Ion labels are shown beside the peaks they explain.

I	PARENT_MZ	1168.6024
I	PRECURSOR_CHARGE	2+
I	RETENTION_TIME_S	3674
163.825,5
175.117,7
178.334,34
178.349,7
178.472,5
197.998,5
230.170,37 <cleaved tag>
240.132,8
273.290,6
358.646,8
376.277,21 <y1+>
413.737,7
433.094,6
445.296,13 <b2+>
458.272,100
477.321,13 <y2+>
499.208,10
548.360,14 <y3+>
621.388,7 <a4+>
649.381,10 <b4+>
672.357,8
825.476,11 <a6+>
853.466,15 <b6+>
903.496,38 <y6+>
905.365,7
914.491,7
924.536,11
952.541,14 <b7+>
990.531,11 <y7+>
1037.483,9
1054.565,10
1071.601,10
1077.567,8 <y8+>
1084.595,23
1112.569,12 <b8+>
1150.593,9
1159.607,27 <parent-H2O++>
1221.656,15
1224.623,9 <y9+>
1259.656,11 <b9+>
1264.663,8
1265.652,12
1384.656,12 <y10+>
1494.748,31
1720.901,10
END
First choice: SK[TMT6plex]GFGFVC[Carbamidomethyl]FSSPEEATK[TMT6plex] (confident)
Mods: a TMT 6/10/11-plex tag on K2, carbamidomethylation on C8 and a TMT 6/10/11-plex tag on K17
Calculated monoisotopic mass: 2335.1924 Da
Precursor error: -0.9 ppm
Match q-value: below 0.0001
Observed mass: 2335.190 Da
Order not shown by the fragments: S1-K2, G3-F4, G5-F6, P12-E14

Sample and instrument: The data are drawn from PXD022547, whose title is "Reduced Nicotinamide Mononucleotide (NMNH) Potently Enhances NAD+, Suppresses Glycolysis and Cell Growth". Organism(s): Homo sapiens. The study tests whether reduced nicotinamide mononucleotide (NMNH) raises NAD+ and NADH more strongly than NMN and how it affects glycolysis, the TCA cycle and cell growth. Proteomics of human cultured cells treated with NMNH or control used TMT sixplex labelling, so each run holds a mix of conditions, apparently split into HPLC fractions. Sample conditions: material: cultured cells. The sample was digested using trypsin. Instrument: Orbitrap Fusion Lumos, HCD.